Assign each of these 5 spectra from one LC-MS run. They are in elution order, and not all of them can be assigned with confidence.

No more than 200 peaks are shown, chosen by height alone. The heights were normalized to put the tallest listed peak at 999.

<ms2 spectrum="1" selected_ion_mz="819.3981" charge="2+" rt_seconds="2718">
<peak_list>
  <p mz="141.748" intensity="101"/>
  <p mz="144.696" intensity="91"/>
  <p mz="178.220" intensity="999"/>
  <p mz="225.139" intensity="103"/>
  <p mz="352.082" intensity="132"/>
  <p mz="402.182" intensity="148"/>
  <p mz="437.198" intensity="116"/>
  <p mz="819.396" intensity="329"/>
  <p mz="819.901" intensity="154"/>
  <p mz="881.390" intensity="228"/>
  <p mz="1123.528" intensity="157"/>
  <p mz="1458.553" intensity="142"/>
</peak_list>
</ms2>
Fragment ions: 819.396 precursor 2+, 881.390 y7, 1123.528 y8, 819.901 precursor 2+ isotope, 402.182 b3
Likeliest peptide: LC[Carbamidomethyl]QLK[GG]GPTC[Carbamidomethyl]QYR
Reliability: strong, 90%
Protein match: Disintegrin and metalloproteinase domain-containing protein 15 (ADAM15, Q13444)
Species: Homo sapiens
Precursor neutral mass: 1636.782 Da
Residues whose order the peaks leave open: L1-Q3, G6-R12

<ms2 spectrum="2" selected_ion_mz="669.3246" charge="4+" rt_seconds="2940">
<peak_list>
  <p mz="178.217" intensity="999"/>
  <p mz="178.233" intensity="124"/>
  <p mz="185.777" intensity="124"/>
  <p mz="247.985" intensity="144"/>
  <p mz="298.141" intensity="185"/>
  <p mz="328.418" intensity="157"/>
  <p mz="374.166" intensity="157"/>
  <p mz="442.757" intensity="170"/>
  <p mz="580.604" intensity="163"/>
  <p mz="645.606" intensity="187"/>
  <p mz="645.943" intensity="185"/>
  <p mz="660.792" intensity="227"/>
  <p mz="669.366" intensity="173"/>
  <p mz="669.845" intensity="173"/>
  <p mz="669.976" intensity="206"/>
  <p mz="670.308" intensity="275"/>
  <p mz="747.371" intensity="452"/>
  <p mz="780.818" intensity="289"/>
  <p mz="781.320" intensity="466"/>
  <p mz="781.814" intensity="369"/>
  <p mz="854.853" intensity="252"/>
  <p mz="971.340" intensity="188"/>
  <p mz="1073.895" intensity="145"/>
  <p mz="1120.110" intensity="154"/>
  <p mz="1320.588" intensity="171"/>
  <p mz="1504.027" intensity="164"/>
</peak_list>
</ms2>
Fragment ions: 747.371 y5, 660.792 b12 2+, 1320.588 b12
Likeliest peptide: SSHAVC[Carbamidomethyl]NAQHDLPLSNPVQK[GG]DSR
Reliability: weak, 60%
Precursor neutral mass: 2673.269 Da

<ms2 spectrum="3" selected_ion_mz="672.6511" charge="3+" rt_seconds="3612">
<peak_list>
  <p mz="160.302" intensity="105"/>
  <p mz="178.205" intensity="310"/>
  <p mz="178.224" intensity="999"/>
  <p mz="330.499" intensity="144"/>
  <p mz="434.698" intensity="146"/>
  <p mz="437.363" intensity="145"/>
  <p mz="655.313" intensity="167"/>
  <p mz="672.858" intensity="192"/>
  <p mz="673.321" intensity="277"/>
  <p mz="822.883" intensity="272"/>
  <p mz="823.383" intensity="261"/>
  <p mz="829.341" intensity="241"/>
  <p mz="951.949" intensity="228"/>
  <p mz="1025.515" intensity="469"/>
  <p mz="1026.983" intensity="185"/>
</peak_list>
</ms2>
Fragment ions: 1025.515 y9, 822.883 y14 2+, 823.383 y14 2+ isotope, 829.341 b13 2+, 655.313 y11 2+
Likeliest peptide: K[GG]EGYDFHSSSEFEIVK
Reliability: strong, 90%
Protein match: Alpha-centractin (ACTR1A, P61163)
Species: Homo sapiens
Precursor neutral mass: 2014.931 Da
Residues whose order the peaks leave open: K1-E2, G3-D5, F6-H7, S8-E13, I14-K16

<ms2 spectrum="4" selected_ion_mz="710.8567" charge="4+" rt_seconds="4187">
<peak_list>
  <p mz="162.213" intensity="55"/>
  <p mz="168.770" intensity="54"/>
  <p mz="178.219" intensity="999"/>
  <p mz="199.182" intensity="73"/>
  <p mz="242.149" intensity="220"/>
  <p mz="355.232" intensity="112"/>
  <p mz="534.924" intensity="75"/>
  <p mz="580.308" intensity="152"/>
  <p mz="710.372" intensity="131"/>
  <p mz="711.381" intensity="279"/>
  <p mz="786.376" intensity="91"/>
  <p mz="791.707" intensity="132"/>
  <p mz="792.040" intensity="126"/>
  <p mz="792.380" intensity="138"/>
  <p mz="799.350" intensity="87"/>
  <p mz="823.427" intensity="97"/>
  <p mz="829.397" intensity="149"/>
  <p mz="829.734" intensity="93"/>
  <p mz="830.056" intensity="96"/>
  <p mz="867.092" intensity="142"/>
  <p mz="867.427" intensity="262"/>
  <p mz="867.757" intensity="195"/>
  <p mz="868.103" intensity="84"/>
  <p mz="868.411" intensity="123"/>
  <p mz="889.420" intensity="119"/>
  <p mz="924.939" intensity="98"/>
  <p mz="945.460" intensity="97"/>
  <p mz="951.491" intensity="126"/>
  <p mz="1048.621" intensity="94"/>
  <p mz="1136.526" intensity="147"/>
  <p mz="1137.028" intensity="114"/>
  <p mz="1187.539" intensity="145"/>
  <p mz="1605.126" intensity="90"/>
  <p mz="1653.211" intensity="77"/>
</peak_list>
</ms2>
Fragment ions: 867.427 y20 3+ isotope, 242.149 b2, 867.757 y20 3+ 2nd isotope, 580.308 y4, 829.397 y19 3+, 1136.526 y17 2+, 867.092 y20 3+, 792.380 y18 3+ 2nd isotope, 791.707 y18 3+, 792.040 y18 3+ isotope, 951.491 y6, 1137.028 y17 2+ isotope, 355.232 b3, 945.460 b16 2+, 829.734 y19 3+ isotope
Likeliest peptide: LQLLTGEHRPEDEEELEK[GG]ELYR
Reliability: strong, 90%
Protein match: Metaxin-1 (MTX1, Q13505)
Species: Homo sapiens
Precursor neutral mass: 2839.398 Da
Residues whose order the peaks leave open: L1-Q2, G6-L16, E17-K18, E19-R22

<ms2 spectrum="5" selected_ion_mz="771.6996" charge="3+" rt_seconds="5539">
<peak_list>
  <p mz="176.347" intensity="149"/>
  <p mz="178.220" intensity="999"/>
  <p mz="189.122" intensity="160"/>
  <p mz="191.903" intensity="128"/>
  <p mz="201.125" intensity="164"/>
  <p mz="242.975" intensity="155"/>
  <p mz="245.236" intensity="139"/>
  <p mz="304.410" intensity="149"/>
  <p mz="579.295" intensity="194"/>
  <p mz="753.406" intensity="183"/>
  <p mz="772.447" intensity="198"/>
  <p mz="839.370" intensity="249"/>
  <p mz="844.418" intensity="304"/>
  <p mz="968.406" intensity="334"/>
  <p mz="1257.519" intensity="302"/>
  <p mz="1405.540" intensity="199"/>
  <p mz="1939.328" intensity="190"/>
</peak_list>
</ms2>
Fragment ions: 968.406 y7, 844.418 b7, 1257.519 y10, 839.370 y6, 579.295 y4
Likeliest peptide: K[GG]TLNASDVLSAMEEMEFQR
Reliability: strong, 90%
Protein match: DNA polymerase epsilon subunit 3 (POLE3, Q9NRF9)
Species: Homo sapiens
Precursor neutral mass: 2312.077 Da
Residues whose order the peaks leave open: K1-D7, V8-L9, S10-M12, E14-M15, E16-R19

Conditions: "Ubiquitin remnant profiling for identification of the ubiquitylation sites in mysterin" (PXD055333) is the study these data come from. organism=Homo sapiens. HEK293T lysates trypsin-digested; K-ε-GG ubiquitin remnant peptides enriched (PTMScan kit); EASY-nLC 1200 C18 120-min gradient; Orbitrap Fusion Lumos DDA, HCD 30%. Recorded for this sample: strain: HEK293T; material: cells; genotype: mysterin ATPase mutant (K2426A/K2775A) overexpression; extract: K-ε-GG ubiquitin remnant peptide enrichment. The enzyme used for digestion was trypsin. MS instrument: Orbitrap Fusion Lumos | fragmentation: HCD.